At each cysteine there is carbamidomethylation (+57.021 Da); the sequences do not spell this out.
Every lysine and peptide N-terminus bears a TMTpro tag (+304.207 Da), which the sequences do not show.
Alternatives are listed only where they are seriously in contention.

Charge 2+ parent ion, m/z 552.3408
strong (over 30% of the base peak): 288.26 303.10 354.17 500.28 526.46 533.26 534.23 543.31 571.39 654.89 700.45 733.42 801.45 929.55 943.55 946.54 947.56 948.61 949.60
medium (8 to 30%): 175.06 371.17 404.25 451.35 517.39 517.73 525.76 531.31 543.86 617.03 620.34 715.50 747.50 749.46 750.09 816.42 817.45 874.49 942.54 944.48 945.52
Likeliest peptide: VESIPVR
Certainty: 95%
Mods: only the fixed ones | Molecular formula: C43[13C]7H87N11[15N]2O14 | Monoisotopic mass: 1102.6671 Da | Precursor error: -0.0 ppm | Share of listed intensity explained: 30% | Backbone bonds with an ion: 5 of 6 | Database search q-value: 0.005
What each peak is: b4 733.42 | b6 929.55 | y5 571.39 | b2 533.26 | precursor-H2O^2 543.31 | y6 700.45 | b1 404.25 | y3 371.17 | b4-H2O 715.50 | y1 175.06 | b3 620.34

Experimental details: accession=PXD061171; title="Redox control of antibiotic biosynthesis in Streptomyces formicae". Taxonomy: Streptomyces formicae. Digested with trypsin. The instrument was Orbitrap Eclipse, and the fragmentation method was CID. Fragments were measured at unit resolution, so match them within 0.5 m/z.